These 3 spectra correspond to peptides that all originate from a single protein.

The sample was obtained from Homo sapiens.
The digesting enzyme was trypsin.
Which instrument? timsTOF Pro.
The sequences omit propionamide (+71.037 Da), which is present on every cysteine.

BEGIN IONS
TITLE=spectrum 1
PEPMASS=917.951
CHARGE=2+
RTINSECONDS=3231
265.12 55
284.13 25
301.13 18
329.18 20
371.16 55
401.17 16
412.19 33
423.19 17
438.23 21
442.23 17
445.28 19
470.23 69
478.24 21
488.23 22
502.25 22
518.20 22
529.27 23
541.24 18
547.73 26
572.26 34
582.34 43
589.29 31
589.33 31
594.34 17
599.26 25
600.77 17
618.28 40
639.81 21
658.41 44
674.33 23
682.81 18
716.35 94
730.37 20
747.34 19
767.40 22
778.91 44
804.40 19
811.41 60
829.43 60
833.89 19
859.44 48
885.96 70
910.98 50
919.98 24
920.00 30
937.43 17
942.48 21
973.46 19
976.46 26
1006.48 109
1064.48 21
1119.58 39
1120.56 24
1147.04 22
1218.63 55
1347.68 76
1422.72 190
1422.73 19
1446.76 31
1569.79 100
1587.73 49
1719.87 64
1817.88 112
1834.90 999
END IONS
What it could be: {"DVSSVEVLM(ox)NYHQGLK": "confident"}
Marked peaks:
284.13	b3-H2O
371.16	b4-H2O
445.28	y4
470.23	b5-H2O
488.23	b5
582.34	y5
599.26	b6-H2O
674.33	y11(2+)
716.35	b7
767.40	y13(2+)
811.41	b8-H2O
829.43	b8
859.44	y7
885.96	precursor-CH4SO(2+)
942.48	y8-CH4SO
976.46	b9
1006.48	y8
1119.58	y9
1218.63	y10
1347.68	y11
1446.76	y12
1719.87	y15
1834.90	precursor

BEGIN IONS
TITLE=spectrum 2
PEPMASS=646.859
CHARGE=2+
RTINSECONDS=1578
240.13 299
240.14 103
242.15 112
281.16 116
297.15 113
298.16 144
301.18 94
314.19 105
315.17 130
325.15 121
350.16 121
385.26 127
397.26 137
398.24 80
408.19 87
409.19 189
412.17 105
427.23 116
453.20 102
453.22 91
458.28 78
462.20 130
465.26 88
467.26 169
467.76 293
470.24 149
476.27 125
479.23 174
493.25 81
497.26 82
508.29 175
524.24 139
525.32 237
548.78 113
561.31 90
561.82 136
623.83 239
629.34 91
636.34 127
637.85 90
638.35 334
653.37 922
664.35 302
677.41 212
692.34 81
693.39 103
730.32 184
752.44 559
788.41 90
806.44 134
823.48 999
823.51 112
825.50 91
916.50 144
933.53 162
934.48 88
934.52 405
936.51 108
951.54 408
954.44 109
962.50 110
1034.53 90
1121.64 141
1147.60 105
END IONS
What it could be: {"GNGLQAVQQHIK": "confident"}
Marked peaks:
325.15	b4-NH3
397.26	y3
427.23	internal QAVQ
453.20	b5-NH3
467.76	y8-NH3(2+)
470.24	b5
476.27	y8(2+)
493.25	internal VQQH
508.29	y4-NH3
524.24	b6-NH3
525.32	y4
561.31	y10(2+)
636.34	y5-NH3
637.85	precursor-H2O(2+)
638.35	precursor-NH3(2+)
653.37	y5
752.44	y6
806.44	y7-NH3
823.48	y7
934.52	y8-NH3
951.54	y8
1121.64	y10

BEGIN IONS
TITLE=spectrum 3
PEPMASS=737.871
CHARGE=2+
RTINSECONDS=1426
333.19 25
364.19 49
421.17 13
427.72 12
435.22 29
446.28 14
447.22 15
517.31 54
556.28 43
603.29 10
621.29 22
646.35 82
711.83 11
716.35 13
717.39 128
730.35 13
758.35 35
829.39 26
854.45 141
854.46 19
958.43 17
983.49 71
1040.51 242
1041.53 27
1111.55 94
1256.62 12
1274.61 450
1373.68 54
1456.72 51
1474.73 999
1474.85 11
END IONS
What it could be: {"TVYAGEHAEAIASR": "confident"}
Marked peaks:
333.19	y3
364.19	b3
421.17	internal YAGE
435.22	b4
446.28	y4
517.31	y5
556.28	y11(2+)
603.29	b6-H2O
621.29	b6
646.35	y6
717.39	y7
730.35	a7
758.35	b7
829.39	b8
854.45	y8
958.43	b9
983.49	y9
1040.51	y10
1111.55	y11
1274.61	y12
1373.68	y13
1474.73	precursor

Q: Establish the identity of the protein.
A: Spectrin beta chain, non-erythrocytic 4 (SPTBN4, Q9H254).